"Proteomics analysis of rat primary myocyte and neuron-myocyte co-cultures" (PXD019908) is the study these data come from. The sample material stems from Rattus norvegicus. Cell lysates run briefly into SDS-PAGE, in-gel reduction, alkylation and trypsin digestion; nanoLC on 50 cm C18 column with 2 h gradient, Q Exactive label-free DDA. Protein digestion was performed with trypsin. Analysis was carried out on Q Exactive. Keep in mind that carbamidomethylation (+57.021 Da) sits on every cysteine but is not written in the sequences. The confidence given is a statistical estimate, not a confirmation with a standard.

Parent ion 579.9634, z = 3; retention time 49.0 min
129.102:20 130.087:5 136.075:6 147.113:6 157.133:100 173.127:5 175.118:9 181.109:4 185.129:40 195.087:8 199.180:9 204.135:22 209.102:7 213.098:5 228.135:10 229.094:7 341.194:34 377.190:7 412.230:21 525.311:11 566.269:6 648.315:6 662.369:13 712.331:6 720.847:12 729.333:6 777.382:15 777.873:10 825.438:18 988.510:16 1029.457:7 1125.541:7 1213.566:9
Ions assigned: y(1) +K at 147.113, y(2) +G at 204.135, y(3) +H at 341.194, y(4) +A at 412.230, y(5) +L at 525.311, y(6) +H at 662.369, y(7) +Y at 825.438, y(8) +Y at 988.510, y(9) +H at 1125.541, y(12) 2+ +NNS at 720.847, y(13) 2+ +L at 777.382, b(2) +AL at 185.129, b(10) at 1213.566, y(1)-H2O at 129.102, y(1)-NH3 at 130.087, y(12)-NH3 2+ at 712.331, a(2) at 157.133, internal AH-CO at 181.109, internal HG at 195.087, internal AH at 209.102, internal LN at 228.135, internal NN at 229.094, imm. Y at 136.075
Best match: ALLNNSHYYHLAHGK - very strong, 99%
Mods: none; Precursor error: -3.6 ppm; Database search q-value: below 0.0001; Source protein: Dihydrolipoyl dehydrogenase, mitochondrial (Dld, Q6P6R2); Protein positions: 90-104; Taxon: Rattus norvegicus; Precursor neutral mass: 1736.868 Da; Residues whose order the peaks leave open: A1-L2, N4-S6